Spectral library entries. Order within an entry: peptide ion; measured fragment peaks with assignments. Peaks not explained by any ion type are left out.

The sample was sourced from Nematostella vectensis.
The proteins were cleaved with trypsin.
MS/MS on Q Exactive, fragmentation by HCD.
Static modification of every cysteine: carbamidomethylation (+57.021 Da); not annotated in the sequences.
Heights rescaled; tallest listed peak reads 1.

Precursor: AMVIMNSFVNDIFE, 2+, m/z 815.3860
120.081  1.000 [imm(F)] | 130.050  0.039 [y1-H2O] | 148.060  0.215 [y1] | 175.090  0.088 [a2] |
203.085  0.243 [b2] | 230.077  0.069 [int ND] | 235.108  0.037 [int SF] | 277.118  0.040 [y2-H2O] |
295.129  0.588 [y2] | 302.153  0.229 [b3] | 329.145  0.100 [int VND] | 334.177  0.023 [int SFV] |
343.161  0.080 [int NDI] | 415.238  0.113 [b4] | 476.211  0.022 [int FVND] | 546.280  0.039 [b5] |
1222.561  0.049 [b11]
Probability: 99%

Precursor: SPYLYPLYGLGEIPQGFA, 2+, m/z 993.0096
177.102  0.072 [int GF-CO] | 198.124  0.084 [int PQ-CO] | 205.097  0.055 [int GF] | 226.118  0.566 [int PQ] |
233.128  0.043 [int PY-CO] | 237.123  0.055 [y2] | 261.123  0.066 [int PY] | 283.140  0.375 [int PQG] |
330.145  0.042 [b3-H2O] | 348.155  0.148 [b3] | 374.207  0.125 [int PYL] | 422.203  0.040 [y4] |
430.208  0.209 [int PQGF] | 433.244  0.048 [a4] | 461.239  0.144 [b4] | 502.230  0.116 [y5-NH3] |
519.256  1.000 [y5] | 537.271  0.057 [int PYLY] | 544.315  0.056 [int PLYGL] | 596.308  0.073 [a5] |
606.288  0.043 [b5-H2O] | 624.302  0.126 [b5] | 632.339  0.071 [y6] | 834.442  0.049 [b7] |
997.498  0.054 [b8] | 1054.521  0.047 [b9] | 1167.605  0.041 [b10] | 1353.675  0.099 [b12] |
1466.752  0.085 [b13]
Probability: 99%

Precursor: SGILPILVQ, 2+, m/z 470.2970
70.066  0.112 [imm(P)] | 72.081  0.354 [imm(V)] | 84.045  0.101 [imm(Q-NH3)] | 86.097  1.000 [imm(L/I)] |
101.071  0.024 [imm(Q)] | 130.050  0.447 [y1-NH3] | 147.076  0.966 [y1] | 183.149  0.144 [int LP-CO] |
185.165  0.020 [int LV-CO] | 211.144  0.267 [int LP] | 213.159  0.021 [int LV] | 230.150  0.023 [a3] |
246.145  0.178 [y2] | 258.145  0.374 [b3] | 324.228  0.347 [int ILP] | 371.229  0.063 [b4] |
423.297  0.094 [int PILV] | 468.284  0.074 [b5] | 569.366  0.071 [y5] | 581.367  0.052 [b6]
Probability: 99%